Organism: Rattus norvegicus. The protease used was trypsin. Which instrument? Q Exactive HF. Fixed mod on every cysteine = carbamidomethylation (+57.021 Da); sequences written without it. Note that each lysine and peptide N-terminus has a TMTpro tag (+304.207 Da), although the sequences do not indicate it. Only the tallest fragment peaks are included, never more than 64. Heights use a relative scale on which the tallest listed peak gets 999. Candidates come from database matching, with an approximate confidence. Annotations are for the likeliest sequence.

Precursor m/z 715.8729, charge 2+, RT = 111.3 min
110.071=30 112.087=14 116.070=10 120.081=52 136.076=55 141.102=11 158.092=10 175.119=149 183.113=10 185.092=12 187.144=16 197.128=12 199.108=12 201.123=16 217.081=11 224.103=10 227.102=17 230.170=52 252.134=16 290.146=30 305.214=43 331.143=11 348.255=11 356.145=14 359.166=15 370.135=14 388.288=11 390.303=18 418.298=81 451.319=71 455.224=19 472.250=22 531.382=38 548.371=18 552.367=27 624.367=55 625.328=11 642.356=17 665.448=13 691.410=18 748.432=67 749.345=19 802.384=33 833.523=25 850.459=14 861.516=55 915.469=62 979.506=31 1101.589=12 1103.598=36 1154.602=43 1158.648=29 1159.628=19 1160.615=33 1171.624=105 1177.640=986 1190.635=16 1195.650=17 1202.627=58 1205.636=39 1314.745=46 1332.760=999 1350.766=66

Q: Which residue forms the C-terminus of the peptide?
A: Arginine, written R.

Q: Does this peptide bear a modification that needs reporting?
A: Yes, it is modified: phosphorylation on S7.

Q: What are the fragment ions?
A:
y(1)	175.119
y(2)	290.146
b(1)	418.298
b(2)	531.382
b(3)	691.410
b(4)	748.432
b(5)	861.516
y(1)-NH3	158.092
y(3)-H3PO4	359.166
y(4)-H3PO4	472.250
y(6)-H3PO4	642.356
y(7)-H3PO4	802.384
y(8)-H3PO4	915.469
b(8)-H3PO4	1158.648
a(1)	390.303
a(5)	833.523
immonium R-NH3	112.087
whole tag	305.214

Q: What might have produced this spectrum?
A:
* LLCGLLS(+79.97)DR, confident, 99%

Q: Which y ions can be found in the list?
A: y1 and y2.

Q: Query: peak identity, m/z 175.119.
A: The ion y(1) gives the peak at m/z 175.119; it corresponds to the last residue (R), charge 1+.